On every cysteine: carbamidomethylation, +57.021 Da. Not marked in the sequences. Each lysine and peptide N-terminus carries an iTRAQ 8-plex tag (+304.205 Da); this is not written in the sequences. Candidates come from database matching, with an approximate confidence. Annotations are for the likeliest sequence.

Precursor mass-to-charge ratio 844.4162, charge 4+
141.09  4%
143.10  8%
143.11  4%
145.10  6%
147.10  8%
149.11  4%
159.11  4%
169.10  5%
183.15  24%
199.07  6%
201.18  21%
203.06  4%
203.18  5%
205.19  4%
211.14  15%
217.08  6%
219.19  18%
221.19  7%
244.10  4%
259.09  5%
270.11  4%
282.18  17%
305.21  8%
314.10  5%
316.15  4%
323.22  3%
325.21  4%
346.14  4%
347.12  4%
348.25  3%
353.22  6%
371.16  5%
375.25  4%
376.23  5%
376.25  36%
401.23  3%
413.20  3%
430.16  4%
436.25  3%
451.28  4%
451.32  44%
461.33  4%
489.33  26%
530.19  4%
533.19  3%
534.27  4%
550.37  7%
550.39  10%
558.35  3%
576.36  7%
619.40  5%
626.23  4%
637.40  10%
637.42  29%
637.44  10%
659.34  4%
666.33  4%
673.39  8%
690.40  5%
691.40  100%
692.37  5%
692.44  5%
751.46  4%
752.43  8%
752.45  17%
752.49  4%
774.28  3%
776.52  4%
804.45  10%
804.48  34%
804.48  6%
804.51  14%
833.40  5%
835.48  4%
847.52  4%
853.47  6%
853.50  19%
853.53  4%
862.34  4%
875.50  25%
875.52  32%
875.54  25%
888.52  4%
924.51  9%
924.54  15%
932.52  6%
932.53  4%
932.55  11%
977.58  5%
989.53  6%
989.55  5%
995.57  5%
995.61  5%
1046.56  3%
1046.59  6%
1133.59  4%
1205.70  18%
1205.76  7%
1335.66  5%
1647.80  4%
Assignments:
169.10 → internal-AP
217.08 → internal-DT
282.18 → internal-APL
316.15 → internal-LSD
347.12 → internal-GSSD
348.25 → a1
376.23 → y4(2+)
376.25 → b1
451.32 → y1
461.33 → a2
489.33 → b2
550.39 → y2
558.35 → b3-18
576.36 → b3
619.40 → y3-18
637.42 → y3
673.39 → b4-18
691.40 → b4
751.46 → y4
804.48 → b5
835.48 → y5-17
847.52 → a6
875.52 → b6
932.53 → b7
989.55 → b8
1046.59 → b9
1133.59 → b10
1335.66 → b12
1647.80 → b15-18
Hits:
1. ALSDLAGGGSSDSNEADTFAPLAATNSVK - confident
Intensity explained: 45% | Backbone bonds with an ion: 15 of 28 | Taxon: Arachis hypogaea | Precursor neutral mass: 3373.636 Da | Order not shown by the fragments: S11-D12, S13-T25

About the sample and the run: Source organism: Arachis hypogaea. Conditions of this sample: run type: fraction series; material: shell; extract: high-pH reversed-phase peptide fraction; itraq channels: mixed treatment conditions. The protease here was trypsin. The experiment used TripleTOF 5600 as its mass spectrometer.